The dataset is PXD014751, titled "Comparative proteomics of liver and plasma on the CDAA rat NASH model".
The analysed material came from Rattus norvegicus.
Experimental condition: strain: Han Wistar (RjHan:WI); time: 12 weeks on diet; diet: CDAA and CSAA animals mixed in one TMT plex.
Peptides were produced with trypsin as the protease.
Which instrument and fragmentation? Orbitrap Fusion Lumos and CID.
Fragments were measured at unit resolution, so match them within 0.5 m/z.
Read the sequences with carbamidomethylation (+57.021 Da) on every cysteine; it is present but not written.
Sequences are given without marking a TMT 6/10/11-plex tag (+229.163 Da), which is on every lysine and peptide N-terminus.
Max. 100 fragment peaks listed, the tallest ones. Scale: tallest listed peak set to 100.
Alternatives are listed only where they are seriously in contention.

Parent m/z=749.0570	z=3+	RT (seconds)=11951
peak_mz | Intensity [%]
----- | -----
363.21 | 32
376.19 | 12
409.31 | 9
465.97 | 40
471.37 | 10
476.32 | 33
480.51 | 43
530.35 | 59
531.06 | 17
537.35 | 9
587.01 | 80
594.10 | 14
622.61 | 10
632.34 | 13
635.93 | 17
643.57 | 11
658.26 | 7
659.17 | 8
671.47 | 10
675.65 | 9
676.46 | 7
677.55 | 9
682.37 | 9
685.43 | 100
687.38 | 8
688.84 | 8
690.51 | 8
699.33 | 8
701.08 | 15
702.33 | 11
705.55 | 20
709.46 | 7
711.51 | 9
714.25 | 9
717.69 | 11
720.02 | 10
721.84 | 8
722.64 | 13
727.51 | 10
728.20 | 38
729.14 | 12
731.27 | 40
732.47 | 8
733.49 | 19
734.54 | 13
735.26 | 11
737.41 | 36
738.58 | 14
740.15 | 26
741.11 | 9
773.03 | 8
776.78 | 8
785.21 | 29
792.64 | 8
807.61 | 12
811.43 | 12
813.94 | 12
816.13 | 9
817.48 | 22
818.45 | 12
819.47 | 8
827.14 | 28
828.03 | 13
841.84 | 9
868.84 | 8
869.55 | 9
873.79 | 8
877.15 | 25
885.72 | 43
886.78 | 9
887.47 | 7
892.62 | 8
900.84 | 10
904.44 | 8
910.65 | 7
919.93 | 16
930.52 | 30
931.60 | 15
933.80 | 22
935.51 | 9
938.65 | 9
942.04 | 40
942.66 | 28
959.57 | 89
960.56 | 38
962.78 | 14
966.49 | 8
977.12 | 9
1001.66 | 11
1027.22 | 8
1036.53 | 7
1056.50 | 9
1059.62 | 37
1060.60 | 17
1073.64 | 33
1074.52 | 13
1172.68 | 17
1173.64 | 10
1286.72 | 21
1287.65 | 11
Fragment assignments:
y3 +STR 363.21
y4 +I 476.32
y6 +GV 632.34
y7 +T 733.49
y9 +PE 959.57
y9^2 480.51
y10 +N 1073.64
y10^2 537.35
y11^2 +I 594.10
y12^2 +E 658.26
b5 817.48
b6 +L 930.52
b6^2 465.97
b7 +E 1059.62
b8 +I 1172.68
b8^2 587.01
b9 +N 1286.72
b12^2 +PET 807.61
b14^2 +GV 885.72
b15^2 +I 942.04
b13-18^2 827.14
b17-18^2 1027.22
b5 M+1 818.45
b6 M+1 931.60
y9 M+1 960.56
b7 M+1 1060.60
y10 M+1 1074.52
b8 M+1 1173.64
b9 M+1 1287.65
Best hit: DTANWLEINPETGVISTR
P(correct): 99%
Modified residues: only the fixed ones; Elemental formula: C95[13C]4H158N25[15N]O33; Calculated monoisotopic mass: 2244.1589 Da; Precursor mass error: -4.3 ppm; Order not shown by the fragments: D1-W5, P10-E11, G13-V14, S16-R18